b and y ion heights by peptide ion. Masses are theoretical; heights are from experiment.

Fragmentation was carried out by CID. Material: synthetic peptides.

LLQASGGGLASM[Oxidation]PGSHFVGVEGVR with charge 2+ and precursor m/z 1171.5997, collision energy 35
1240.6433 [1.000] y(12)
1474.7107 [0.324] y(14)
862.4781 [0.224] y(8)
616.3413 [0.214] y(6)
715.4097 [0.169] y(7)
1545.7478 [0.160] y(15)
1726.8582 [0.144] b(18)
999.5370 [0.137] y(9)
1143.5906 [0.120] y(11)
1387.6787 [0.115] y(13)
1084.5438 [0.101] b(23)²⁺
1627.7897 [0.086] b(17)
1658.8319 [0.081] y(16)
1102.5562 [0.078] b(12)
1480.7213 [0.072] b(16)
1058.5156 [0.069] y(22)²⁺
868.4887 [0.068] b(10)
1829.8962 [0.068] y(19)
958.9678 [0.067] y(20)²⁺
915.4518 [0.066] y(19)²⁺
1882.9480 [0.065] b(20)
1715.8534 [0.064] y(17)
1086.5691 [0.063] y(10)
460.2514 [0.057] y(4)
955.5208 [0.049] b(11)
1916.9283 [0.046] y(20)
994.4863 [0.043] y(21)²⁺
797.4516 [0.036] b(9)
627.3461 [0.036] b(7)
559.3198 [0.026] y(5)
1783.8796 [0.023] b(19)
737.8590 [0.023] y(14)²⁺
684.3675 [0.019] b(8)
1115.0576 [0.019] y(23)²⁺
740.8643 [0.018] b(16)²⁺
331.2088 [0.016] y(3)
1343.6624 [0.015] b(15)
570.3246 [0.015] b(6)
355.2340 [0.012] b(3)
1006.4990 [0.011] b(21)²⁺
513.3031 [0.010] b(5)
773.3776 [0.009] y(15)²⁺
1256.6304 [0.008] b(14)
941.9777 [0.008] b(20)²⁺
426.2711 [0.008] b(4)
1772.8749 [0.007] y(18)
1199.6089 [0.006] b(13)
1987.9655 [0.006] y(21)
620.8253 [0.006] y(12)²⁺
814.3985 [0.003] b(17)²⁺
694.3430 [0.003] y(13)²⁺

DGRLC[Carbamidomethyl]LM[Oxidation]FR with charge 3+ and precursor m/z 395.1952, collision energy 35
469.2228 [1.000] y(3)
322.1874 [0.727] y(2)
582.3068 [0.531] y(4)
431.6991 [0.312] b(7)²⁺
602.2715 [0.275] b(5)
506.2650 [0.184] y(7)²⁺
329.1568 [0.140] b(3)
442.2408 [0.130] b(4)
428.2144 [0.094] y(6)²⁺
534.7757 [0.094] y(8)²⁺
235.1150 [0.079] y(3)²⁺
715.3556 [0.063] b(6)
175.1190 [0.059] y(1)
742.3375 [0.045] y(5)
505.2333 [0.037] b(8)²⁺
221.6241 [0.033] b(4)²⁺
173.0557 [0.020] b(2)
165.0820 [0.010] b(3)²⁺
358.1814 [0.010] b(6)²⁺
862.3910 [0.005] b(7)
855.4216 [0.004] y(6)

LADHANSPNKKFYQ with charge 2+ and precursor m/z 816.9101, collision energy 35
743.8755 [1.000] b(13)²⁺
667.3360 [0.714] y(11)²⁺
662.3439 [0.241] b(12)²⁺
709.3264 [0.135] b(7)
924.4938 [0.132] y(7)
1176.6119 [0.125] b(11)
724.8495 [0.120] y(12)²⁺
585.3031 [0.116] y(4)
1048.5171 [0.114] b(10)
1011.5258 [0.109] y(8)
1125.5687 [0.100] y(9)
508.2514 [0.097] b(5)
1196.6058 [0.093] y(10)
622.2944 [0.085] b(6)
588.8096 [0.066] b(11)²⁺
437.2143 [0.062] b(4)
310.1397 [0.054] y(2)
1323.6804 [0.051] b(12)
760.3680 [0.046] y(13)²⁺
920.4221 [0.028] b(9)
713.3981 [0.026] y(5)
524.7621 [0.024] b(10)²⁺
457.2082 [0.023] y(3)
598.8066 [0.023] y(10)²⁺
1486.7438 [0.014] b(13)
300.1554 [0.007] b(3)
806.3792 [0.006] b(8)
563.2880 [0.006] y(9)²⁺
1448.6917 [0.003] y(12)
1333.6648 [0.003] y(11)
355.1668 [0.003] b(7)²⁺

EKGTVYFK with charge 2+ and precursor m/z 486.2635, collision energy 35
714.3821 [1.000] y(6)
421.7422 [0.637] y(7)²⁺
457.2445 [0.605] y(3)
825.4141 [0.243] b(7)
294.1812 [0.194] y(2)
258.1448 [0.162] b(2)
556.3130 [0.133] y(4)
657.3607 [0.098] y(5)
842.4771 [0.085] y(7)
413.2107 [0.074] b(7)²⁺
147.1128 [0.066] y(1)
678.3457 [0.065] b(6)
416.2140 [0.046] b(4)
315.1663 [0.034] b(3)
329.1840 [0.024] y(5)²⁺
515.2824 [0.020] b(5)

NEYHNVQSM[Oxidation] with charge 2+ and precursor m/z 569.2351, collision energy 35
885.3849 [1.000] b(7)
253.0853 [0.619] y(2)
757.3264 [0.422] b(6)
972.4170 [0.245] b(8)
381.1439 [0.204] y(3)
894.3774 [0.159] y(7)
486.7121 [0.088] b(8)²⁺
166.0532 [0.081] y(1)
544.2150 [0.079] b(4)
244.0928 [0.072] b(2)
594.2552 [0.051] y(5)
658.2579 [0.043] b(5)
731.3141 [0.042] y(6)
480.2122 [0.040] y(4)
407.1561 [0.038] b(3)
443.1961 [0.035] b(7)²⁺
512.2136 [0.028] y(8)²⁺
447.6924 [0.010] y(7)²⁺
379.1668 [0.006] b(6)²⁺
1023.4200 [0.005] y(8)
329.6326 [0.003] b(5)²⁺

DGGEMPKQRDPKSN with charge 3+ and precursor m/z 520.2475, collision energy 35
557.7509 [1.000] b(10)²⁺
445.2405 [0.526] y(4)
500.2375 [0.385] b(9)²⁺
670.3248 [0.285] b(12)²⁺
600.8113 [0.283] y(10)²⁺
535.2911 [0.263] y(9)²⁺
606.2773 [0.224] b(11)²⁺
486.7647 [0.214] y(8)²⁺
693.8433 [0.175] y(12)²⁺
490.1602 [0.109] b(5)
665.3326 [0.089] y(11)²⁺
359.1198 [0.086] b(4)
722.3541 [0.066] y(13)²⁺
713.8408 [0.055] b(13)²⁺
587.2130 [0.054] b(6)
422.7172 [0.043] y(7)²⁺
230.0771 [0.041] b(3)
173.0557 [0.031] b(2)
560.2675 [0.030] y(5)
1114.4946 [0.028] b(10)
220.0928 [0.027] y(2)
715.3079 [0.026] b(7)
716.3686 [0.021] y(6)
348.1878 [0.013] y(3)
358.1576 [0.011] b(7)²⁺
999.4677 [0.010] b(9)
844.4272 [0.006] y(7)
843.3665 [0.005] b(8)
223.1239 [0.004] y(4)²⁺
1069.5748 [0.002] y(9)
972.5221 [0.001] y(8)
1211.5474 [0.001] b(11)

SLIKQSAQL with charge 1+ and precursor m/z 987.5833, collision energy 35
856.4887 [1.000] b(8)
728.4301 [0.677] b(7)
674.3832 [0.562] y(6)
570.3610 [0.464] b(5)
657.3930 [0.300] b(6)
787.4672 [0.220] y(7)
546.2882 [0.146] y(5)
442.3024 [0.063] b(4)
314.2074 [0.042] b(3)
331.1976 [0.007] y(3)
900.5513 [0.004] y(8)
418.2296 [0.004] y(4)

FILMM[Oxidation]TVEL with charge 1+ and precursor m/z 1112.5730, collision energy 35
852.4205 [1.000] y(7)
852.4358 [1.000] b(7)
981.4784 [0.819] b(8)
739.3365 [0.255] y(6)
753.3674 [0.160] b(6)
652.3197 [0.156] b(5)
608.2960 [0.136] y(5)
461.2606 [0.065] y(4)
505.2843 [0.045] b(4)
374.2438 [0.024] b(3)
360.2129 [0.016] y(3)
965.5046 [0.015] y(8)